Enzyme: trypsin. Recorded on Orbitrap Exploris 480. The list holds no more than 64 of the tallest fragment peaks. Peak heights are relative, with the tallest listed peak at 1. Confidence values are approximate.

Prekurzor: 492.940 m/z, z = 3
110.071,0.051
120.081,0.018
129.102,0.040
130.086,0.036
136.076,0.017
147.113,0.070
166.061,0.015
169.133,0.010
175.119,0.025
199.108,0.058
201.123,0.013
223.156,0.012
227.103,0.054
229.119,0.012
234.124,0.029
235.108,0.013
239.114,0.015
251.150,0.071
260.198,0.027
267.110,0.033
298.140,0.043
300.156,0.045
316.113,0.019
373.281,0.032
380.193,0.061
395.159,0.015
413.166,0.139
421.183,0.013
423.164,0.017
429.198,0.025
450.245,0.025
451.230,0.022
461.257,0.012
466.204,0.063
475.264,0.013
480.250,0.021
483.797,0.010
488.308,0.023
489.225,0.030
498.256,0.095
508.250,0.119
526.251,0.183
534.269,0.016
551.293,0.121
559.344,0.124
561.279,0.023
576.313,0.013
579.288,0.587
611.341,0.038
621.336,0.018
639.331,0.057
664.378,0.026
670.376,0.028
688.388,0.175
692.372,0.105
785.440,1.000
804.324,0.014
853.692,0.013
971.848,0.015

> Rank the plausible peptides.
  LHEAGALPEADLIK (prob. 0.99)

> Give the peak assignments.
y1 (147.113); y2 (260.198); y3 (373.281); y4 (488.308); y5 (559.344); y6 (688.388); y7 (785.440); b2 (251.150); b3 (380.193); b4 (451.230); b5 (508.250); b6 (579.288); b7 (692.372); y1-H2O (129.102); y1-NH3 (130.086); y6-H2O (670.376); b6-H2O (561.279); a2 (223.156); a6 (551.293); a7 (664.378); internal-PE-CO (199.108); internal-DL-CO (201.123); internal-PE (227.103); internal-DL (229.119); internal-HE-CO (239.114); internal-HE (267.110); internal-PEA (298.140); internal-ADL (300.156); internal-EAD (316.113); internal-PEAD (413.166); internal-EADL (429.198); internal-PEADL (526.251); internal-PEADLI (639.331); immonium H (110.071)